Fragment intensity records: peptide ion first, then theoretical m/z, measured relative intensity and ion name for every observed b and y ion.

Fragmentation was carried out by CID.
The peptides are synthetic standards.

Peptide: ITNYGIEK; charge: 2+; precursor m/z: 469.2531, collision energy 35
1) 147.113 , 9 y(1)
2) 215.139 , 260 b(2)
3) 276.155 , 25 y(2)
4) 305.166 , 1 y(5)++
5) 329.182 , 23 b(3)
6) 362.187 , 21 y(6)++
7) 389.239 , 12 y(3)
8) 412.711 , 34 y(7)++
9) 446.261 , 106 y(4)
10) 492.245 , 25 b(4)
11) 549.267 , 7 b(5)
12) 609.324 , 145 y(5)
13) 662.351 , 27 b(6)
14) 723.367 , 999 y(6)
15) 791.393 , 22 b(7)
16) 824.415 , 349 y(7)

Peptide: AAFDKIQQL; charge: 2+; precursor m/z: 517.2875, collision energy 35
1) 260.160 , 294 y(2)
2) 290.150 , 65 b(3)
3) 388.219 , 158 y(3)
4) 405.177 , 111 b(4)
5) 446.250 , 999 y(7)++
6) 451.740 , 842 b(8)++
7) 481.769 , 42 y(8)++
8) 501.303 , 120 y(4)
9) 533.272 , 115 b(5)
10) 629.398 , 92 y(5)
11) 646.356 , 224 b(6)
12) 744.425 , 199 y(6)
13) 774.414 , 741 b(7)
14) 891.493 , 355 y(7)
15) 902.473 , 191 b(8)
16) 962.531 , 1 y(8)

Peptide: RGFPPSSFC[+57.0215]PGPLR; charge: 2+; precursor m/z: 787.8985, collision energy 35
1) 288.203 , 57 y(2)
2) 361.198 , 106 b(3)
3) 365.188 , 108 b(7)++
4) 385.256 , 65 y(3)
5) 442.277 , 36 y(4)
6) 458.251 , 125 b(4)
7) 467.234 , 61 y(8)++
8) 539.330 , 275 y(5)
9) 555.304 , 60 b(5)
10) 559.277 , 99 y(10)++
11) 567.263 , 49 b(10)++
12) 595.774 , 108 b(11)++
13) 607.803 , 406 y(11)++
14) 642.336 , 239 b(6)
15) 644.301 , 81 b(12)++
16) 681.337 , 472 y(12)++
17) 699.361 , 245 y(6)
18) 709.848 , 68 y(13)++
19) 729.368 , 193 b(7)
20) 846.429 , 85 y(7)
21) 876.436 , 999 b(8)
22) 933.461 , 132 y(8)
23) 1020.493 , 74 y(9)
24) 1036.467 , 562 b(9)
25) 1117.546 , 158 y(10)
26) 1133.520 , 57 b(10)
27) 1190.541 , 219 b(11)
28) 1214.599 , 460 y(11)
29) 1287.594 , 20 b(12)
30) 1361.667 , 152 y(12)
31) 1400.678 , 274 b(13)
32) 1418.688 , 395 y(13)

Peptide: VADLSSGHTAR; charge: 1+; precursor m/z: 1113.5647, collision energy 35
1) 347.204 , 4 y(3)
2) 484.263 , 6 y(4)
3) 541.284 , 22 y(5)
4) 628.316 , 19 y(6)
5) 630.309 , 1 b(7)
6) 715.348 , 26 y(7)
7) 767.368 , 55 b(8)
8) 828.432 , 999 y(8)
9) 868.416 , 55 b(9)
10) 939.453 , 97 b(10)
11) 943.459 , 62 y(9)
12) 1014.496 , 2 y(10)

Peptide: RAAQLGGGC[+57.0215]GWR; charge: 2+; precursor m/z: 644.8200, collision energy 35
1) 228.146 , 121 b(2)
2) 299.177 , 174 b(6)++
3) 299.183 , 174 b(3)
4) 356.198 , 70 b(8)++
5) 361.198 , 81 y(2)
6) 375.161 , 58 y(7)++
7) 418.220 , 190 y(3)
8) 427.241 , 515 b(4)
9) 436.214 , 52 b(9)++
10) 464.725 , 81 b(10)++
11) 495.732 , 237 y(9)++
12) 531.251 , 242 y(10)++
13) 540.325 , 719 b(5)
14) 557.764 , 473 b(11)++
15) 566.769 , 203 y(11)++
16) 578.250 , 153 y(4)
17) 597.347 , 401 b(6)
18) 654.368 , 175 b(7)
19) 692.293 , 223 y(6)
20) 711.390 , 308 b(8)
21) 749.315 , 726 y(7)
22) 862.399 , 515 y(8)
23) 871.420 , 447 b(9)
24) 928.442 , 934 b(10)
25) 990.457 , 165 y(9)
26) 1061.495 , 458 y(10)
27) 1114.521 , 950 b(11)
28) 1132.532 , 999 y(11)

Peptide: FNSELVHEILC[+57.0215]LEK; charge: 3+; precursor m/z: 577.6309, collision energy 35
1) 195.123 , 1 y(3)++
2) 262.119 , 159 b(2)
3) 275.139 , 13 y(4)++
4) 276.155 , 21 y(2)
5) 349.151 , 32 b(3)
6) 388.223 , 28 y(6)++
7) 389.239 , 24 y(3)
8) 414.206 , 39 b(7)++
9) 452.744 , 14 y(7)++
10) 478.193 , 61 b(4)
11) 521.273 , 184 y(8)++
12) 535.269 , 66 b(9)++
13) 549.270 , 245 y(4)
14) 570.808 , 39 y(9)++
15) 591.277 , 16 b(5)
16) 627.350 , 175 y(10)++
17) 662.354 , 83 y(5)
18) 671.827 , 20 b(11)++
19) 690.346 , 13 b(6)
20) 691.871 , 100 y(11)++
21) 728.369 , 12 b(12)++
22) 735.387 , 999 y(12)++
23) 775.438 , 50 y(6)
24) 792.409 , 216 y(13)++
25) 792.890 , 216 b(13)++
26) 827.405 , 73 b(7)
27) 904.481 , 31 y(7)
28) 1041.540 , 11 y(8)
29) 1069.531 , 11 b(9)
30) 1140.608 , 4 y(9)
31) 1182.615 , 4 b(10)